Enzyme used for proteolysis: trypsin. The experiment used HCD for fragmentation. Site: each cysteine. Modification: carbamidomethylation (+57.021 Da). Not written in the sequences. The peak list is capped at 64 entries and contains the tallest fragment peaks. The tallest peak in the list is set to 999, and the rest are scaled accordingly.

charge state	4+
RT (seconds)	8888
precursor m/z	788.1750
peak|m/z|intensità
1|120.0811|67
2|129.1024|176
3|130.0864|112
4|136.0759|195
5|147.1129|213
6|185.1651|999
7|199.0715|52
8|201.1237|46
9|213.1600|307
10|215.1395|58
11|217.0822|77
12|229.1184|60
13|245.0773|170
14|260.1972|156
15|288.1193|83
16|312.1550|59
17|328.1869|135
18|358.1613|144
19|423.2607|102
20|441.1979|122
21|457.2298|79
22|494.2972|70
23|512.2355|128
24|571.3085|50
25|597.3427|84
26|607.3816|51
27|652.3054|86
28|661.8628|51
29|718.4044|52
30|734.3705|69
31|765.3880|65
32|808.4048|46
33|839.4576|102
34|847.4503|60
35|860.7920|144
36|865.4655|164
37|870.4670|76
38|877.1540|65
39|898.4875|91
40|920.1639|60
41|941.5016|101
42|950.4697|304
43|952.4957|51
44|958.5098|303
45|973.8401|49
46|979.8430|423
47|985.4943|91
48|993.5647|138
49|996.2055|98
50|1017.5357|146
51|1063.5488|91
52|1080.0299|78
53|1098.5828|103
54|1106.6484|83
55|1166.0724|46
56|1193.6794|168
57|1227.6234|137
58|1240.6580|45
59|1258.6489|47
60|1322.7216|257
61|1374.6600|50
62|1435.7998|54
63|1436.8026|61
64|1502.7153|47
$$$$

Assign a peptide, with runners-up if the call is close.
- VLDELTLARADLEM(+15.99)QIESLKEELAYLK 99%

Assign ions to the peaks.
y1-H2O = 129.1024, y1-NH3 = 130.0864, imm Y = 136.0759, y1 = 147.1129, a2 = 185.1651, internal ES-H2O = 199.0715, internal SL = 201.1237, b2 = 213.1600, internal LT = 215.1395, internal ES = 217.0822, internal LD = 229.1184, internal DE = 245.0773, y2 = 260.1972, b3 = 328.1869, internal LDE = 358.1613, y3 = 423.2607, b4 = 457.2298, y4 = 494.2972, y10 2+ = 597.3427, y5 = 607.3816, y11 2+ = 661.8628, y12 2+ = 718.4044, y7-H2O = 847.4503, y22 3+ = 860.7920, y7 = 865.4655, y23 3+ = 898.4875, y24 3+ = 941.5016, y25 3+ = 979.8430, y8 = 993.5647, y26 3+ = 1017.5357, y9 = 1106.6484, y10 = 1193.6794, y11 = 1322.7216, y12 = 1435.7998, y12 13C = 1436.8026

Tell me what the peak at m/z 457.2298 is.
The ion b4 gives the peak at m/z 457.2298; it corresponds to the first 4 residues (VLDE), charge 1+.